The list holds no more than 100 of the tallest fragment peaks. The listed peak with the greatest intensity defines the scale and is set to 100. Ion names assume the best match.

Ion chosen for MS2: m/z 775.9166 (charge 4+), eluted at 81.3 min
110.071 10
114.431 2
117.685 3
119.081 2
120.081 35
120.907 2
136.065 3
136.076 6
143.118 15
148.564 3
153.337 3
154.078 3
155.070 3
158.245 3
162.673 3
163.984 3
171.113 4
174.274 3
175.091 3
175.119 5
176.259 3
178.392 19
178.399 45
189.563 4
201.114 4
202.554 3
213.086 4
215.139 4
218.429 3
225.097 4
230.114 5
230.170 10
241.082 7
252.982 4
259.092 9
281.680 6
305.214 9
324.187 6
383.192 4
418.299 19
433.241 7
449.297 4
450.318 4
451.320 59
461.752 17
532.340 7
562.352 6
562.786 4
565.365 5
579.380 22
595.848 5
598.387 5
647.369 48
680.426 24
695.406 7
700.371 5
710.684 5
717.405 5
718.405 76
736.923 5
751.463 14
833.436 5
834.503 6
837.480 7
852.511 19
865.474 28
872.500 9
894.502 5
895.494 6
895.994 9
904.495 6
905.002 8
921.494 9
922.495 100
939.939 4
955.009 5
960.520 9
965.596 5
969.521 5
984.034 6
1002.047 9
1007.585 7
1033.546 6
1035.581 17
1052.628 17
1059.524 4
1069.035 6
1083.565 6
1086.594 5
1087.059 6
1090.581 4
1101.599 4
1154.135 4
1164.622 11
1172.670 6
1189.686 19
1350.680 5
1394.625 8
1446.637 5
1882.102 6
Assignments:
110.071 imm(H)
120.081 imm(F)
143.118 int GI-CO
171.113 int GI
215.139 int LT
225.097 int HS
230.114 int TQ
241.082 int EE-H2O
259.092 int EE
281.680 y2-NH3^2
305.214 intact tag
418.299 b1
451.320 y1
532.340 b2
562.352 y2-NH3
579.380 y2
647.369 b3
680.426 y3
695.406 y10^2
718.405 b4
736.923 y11-H2O^2
751.463 y4
834.503 y5-H2O
837.480 a5
852.511 y5
865.474 b5
872.500 y14-CH4SO^2
894.502 a6
895.494 y14-H2O^2
895.994 y14-NH3^2
904.495 y14^2
905.002 y14^2 13C
922.495 b6
965.596 y6
1007.585 a7
1033.546 y16^2
1035.581 b7
1052.628 y7
1059.524 b17-H2O^2
1164.622 b8
1172.670 y8-NH3
1189.686 y8
1350.680 b10
Top hit: (tmtpro)-INDAFGIEEGLM(ox)TTVHSLTATQK(tmtpro)
Probability correct: 99%
Mass error: -1.1 ppm
Explained intensity: 68%
Backbone bonds with an ion: 19 of 22
Protein's organism: Saccharomyces cerevisiae
Measured neutral mass: 3099.637 Da
Cleavage: one end was not made by the enzyme
Residues whose order the peaks leave open: L11-T13, T14-V15

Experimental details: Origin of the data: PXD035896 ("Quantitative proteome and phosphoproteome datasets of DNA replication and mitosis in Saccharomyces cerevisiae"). Organism(s): Saccharomyces cerevisiae. Sample details: strain: W303; material: cells; genotype: wild type; medium: YEPD (yeast extract, peptone, glucose); method: TMT isobaric labelling. The digest was prepared with trypsin. The experiment used HCD for fragmentation.